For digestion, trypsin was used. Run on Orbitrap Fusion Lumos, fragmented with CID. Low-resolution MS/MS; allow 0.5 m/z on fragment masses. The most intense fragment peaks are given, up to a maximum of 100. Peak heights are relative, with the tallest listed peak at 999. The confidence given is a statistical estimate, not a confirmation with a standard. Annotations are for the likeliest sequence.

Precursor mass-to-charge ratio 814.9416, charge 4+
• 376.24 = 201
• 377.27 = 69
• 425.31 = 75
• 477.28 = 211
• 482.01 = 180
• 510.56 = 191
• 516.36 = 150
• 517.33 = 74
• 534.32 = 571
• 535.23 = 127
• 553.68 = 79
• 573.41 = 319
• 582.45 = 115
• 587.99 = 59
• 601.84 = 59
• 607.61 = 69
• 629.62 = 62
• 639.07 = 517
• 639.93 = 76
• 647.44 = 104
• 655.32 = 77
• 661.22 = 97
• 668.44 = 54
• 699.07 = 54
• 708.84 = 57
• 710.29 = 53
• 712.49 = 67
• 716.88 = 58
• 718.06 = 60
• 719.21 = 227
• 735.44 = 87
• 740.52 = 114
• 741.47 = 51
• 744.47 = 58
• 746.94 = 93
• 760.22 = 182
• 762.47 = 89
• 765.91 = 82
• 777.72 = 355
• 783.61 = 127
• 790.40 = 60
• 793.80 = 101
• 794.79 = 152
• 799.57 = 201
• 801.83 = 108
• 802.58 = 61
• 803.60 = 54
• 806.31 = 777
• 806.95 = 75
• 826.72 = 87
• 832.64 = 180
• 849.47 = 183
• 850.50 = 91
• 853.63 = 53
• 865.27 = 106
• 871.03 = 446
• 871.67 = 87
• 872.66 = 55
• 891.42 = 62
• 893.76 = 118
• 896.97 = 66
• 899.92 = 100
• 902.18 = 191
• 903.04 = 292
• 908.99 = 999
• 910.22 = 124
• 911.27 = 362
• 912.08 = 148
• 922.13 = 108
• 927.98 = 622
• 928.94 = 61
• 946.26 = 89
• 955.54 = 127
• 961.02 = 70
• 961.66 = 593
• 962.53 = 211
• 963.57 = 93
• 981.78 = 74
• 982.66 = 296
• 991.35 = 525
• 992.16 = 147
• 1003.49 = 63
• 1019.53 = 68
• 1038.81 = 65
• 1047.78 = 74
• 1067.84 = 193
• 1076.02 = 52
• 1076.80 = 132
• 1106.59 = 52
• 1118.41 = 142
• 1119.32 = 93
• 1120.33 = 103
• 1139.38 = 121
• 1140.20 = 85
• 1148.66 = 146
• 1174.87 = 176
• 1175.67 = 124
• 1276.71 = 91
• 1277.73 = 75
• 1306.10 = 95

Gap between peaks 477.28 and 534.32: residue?
Observed difference: 57.04. Matching residue: glycine (G). Residue mass: 57.02.

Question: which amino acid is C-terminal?
Lysine [K].

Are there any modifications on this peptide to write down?
Yes. Mods: a TMT 6/10/11-plex tag on the N-terminus, carbamidomethylation on C13, a TMT 6/10/11-plex tag on K16, oxidation on M20 and a TMT 6/10/11-plex tag on K25.

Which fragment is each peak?
534.32: y3, 991.35: y13^2, 639.07: b12^2, 911.27: y12^2, 477.28: y2, 376.24: y1, 849.47: b7, 1174.87: b19^2, 516.36: y3-H2O, 1118.41: b18^2, 535.23: y3 M+1, 647.44: y4, 850.50: b7 M+1, 1276.71: b12, 762.47: y5, 735.44: b5, 1277.73: b12 M+1, 1047.78: y14^2, 377.27: y1 M+1, 1019.53: b9, 891.42: y6-H2O, 744.47: y5-H2O, 1076.02: y15^2

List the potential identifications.
[TMT6plex]-SAYALGGLGSGIC[Carbamidomethyl]PNK[TMT6plex]ETLM[Oxidation]DLGTK[TMT6plex] (prob. 99%)

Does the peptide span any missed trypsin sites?
missed=1; after K16.

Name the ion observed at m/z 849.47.
The ion b7 gives the peak at m/z 849.47; it corresponds to the first 7 residues (SAYALGG), charge 1+.

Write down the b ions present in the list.
b5, b7, b9, b12, b18 and b19.

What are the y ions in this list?
y1, y2, y3, y4, y5, y12, y13, y14 and y15.